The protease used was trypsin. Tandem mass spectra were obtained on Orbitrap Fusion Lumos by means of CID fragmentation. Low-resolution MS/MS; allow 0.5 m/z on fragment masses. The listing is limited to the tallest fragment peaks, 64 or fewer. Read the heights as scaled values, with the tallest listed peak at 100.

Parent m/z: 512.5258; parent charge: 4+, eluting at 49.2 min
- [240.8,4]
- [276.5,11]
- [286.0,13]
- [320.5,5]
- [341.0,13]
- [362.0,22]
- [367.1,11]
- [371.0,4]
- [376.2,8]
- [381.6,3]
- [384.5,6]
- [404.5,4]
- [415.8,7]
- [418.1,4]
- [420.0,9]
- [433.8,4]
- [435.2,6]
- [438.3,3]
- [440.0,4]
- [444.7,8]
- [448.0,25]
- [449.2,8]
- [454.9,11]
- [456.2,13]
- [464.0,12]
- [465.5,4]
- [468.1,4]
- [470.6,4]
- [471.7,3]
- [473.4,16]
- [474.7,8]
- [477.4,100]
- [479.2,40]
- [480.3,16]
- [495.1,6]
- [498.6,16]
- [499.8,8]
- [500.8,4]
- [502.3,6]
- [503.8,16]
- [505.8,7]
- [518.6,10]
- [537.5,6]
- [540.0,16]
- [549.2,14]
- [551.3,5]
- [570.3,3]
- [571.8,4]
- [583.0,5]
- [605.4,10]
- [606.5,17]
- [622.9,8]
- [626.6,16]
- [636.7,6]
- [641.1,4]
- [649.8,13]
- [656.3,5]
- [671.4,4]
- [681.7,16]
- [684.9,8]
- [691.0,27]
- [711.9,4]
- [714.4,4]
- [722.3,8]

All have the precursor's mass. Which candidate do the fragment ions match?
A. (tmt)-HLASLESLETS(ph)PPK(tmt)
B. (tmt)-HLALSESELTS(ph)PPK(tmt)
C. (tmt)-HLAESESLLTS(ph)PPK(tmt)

C, i.e. (tmt)-HLAESESLLTS(ph)PPK(tmt). b and y ions matched to peaks: 12 for A, 13 for B and 17 for C.

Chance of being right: 0.95
Other contenders: (tmt)-HLAESESLLT(ph)SPPK(tmt) (confidence 0.05)
Peak assignments (top candidate):
mz,ion
341.0,b4^2
367.1,b1
376.2,y1
420.0,y5^2
456.2,y2-NH3
473.4,y2
549.2,b8^2
551.3,b3
570.3,y3
605.4,b9^2